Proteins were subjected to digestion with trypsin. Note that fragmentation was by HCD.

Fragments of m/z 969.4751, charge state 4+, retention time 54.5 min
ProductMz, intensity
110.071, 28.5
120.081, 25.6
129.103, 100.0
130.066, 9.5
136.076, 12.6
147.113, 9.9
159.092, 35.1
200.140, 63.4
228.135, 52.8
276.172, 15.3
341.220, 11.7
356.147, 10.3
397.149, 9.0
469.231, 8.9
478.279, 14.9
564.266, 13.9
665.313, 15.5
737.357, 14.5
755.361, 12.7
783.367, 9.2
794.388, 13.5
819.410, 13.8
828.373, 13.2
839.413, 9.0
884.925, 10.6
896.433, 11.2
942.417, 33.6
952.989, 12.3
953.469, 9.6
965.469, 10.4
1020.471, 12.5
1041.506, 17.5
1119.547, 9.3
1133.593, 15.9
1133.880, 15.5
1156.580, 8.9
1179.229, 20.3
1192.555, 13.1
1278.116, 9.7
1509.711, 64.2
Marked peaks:
- y(1)-H2O, 129.103
- y(13), 1509.711
- a(2), 200.140
- b(2), 228.135
- immonium W, 159.092
- y(8), 942.417
- immonium H, 110.071
- immonium F, 120.081
- y(6), 665.313
- int. FK, 276.172
- b(4), 478.279
- b(7), 737.357
- y(5), 564.266
- y(14) 2+, 819.410
- b(8), 794.388
- y(7), 828.373
- b(12), 1192.555
- y(13) 2+, 755.361
- immonium Y, 136.076
- b(10), 1020.471
- b(18) 2+, 952.989
- b(3), 341.220
- b(17) 2+, 896.433
- int. PEE, 356.147
- y(1), 147.113
- y(21) 2+, 1278.116
- y(2)-NH3 2+, 130.066
- b(20) 2+, 1119.547
- b(16) 2+, 839.413
- int. HGSD, 397.149
- int. PEEL, 469.231
Best match: NIIHGSDGPETAKDEINLWFKPEELVNYTSNSEK (99%)
Modifications: none; Monoisotopic mass: 3873.8697 Da; Precursor mass error: +0.4 ppm; Bond coverage: 18 of 33; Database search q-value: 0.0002; Observed mass: 3873.871 Da